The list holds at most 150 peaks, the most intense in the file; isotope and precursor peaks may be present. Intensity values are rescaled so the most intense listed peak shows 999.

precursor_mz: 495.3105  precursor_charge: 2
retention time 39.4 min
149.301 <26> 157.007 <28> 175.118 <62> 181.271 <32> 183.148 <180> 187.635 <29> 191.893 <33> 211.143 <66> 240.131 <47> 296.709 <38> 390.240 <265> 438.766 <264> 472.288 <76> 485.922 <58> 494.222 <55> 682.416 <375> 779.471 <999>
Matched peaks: y7 779.47, y6 682.42, y7^2+ 390.24, y8^2+ 438.77, a2 183.15, y4 472.29, b2 211.14, y1 175.12
Candidate peptides:
#1 IPPPLPVTR 99%
Modified residues: none
Formula: C47H80N12O11
Calculated monoisotopic mass: 988.6070 Da
Mass error: -0.5 ppm
Explained intensity: 87%
Backbone bonds with an ion: 5 of 8
Observed mass: 988.606 Da
Peptide ends: one end was not made by the enzyme
Residues whose order the peaks leave open: P4-L5, P6-T8

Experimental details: The sample was sourced from Arabidopsis thaliana. Enzymatic digestion was performed using trypsin.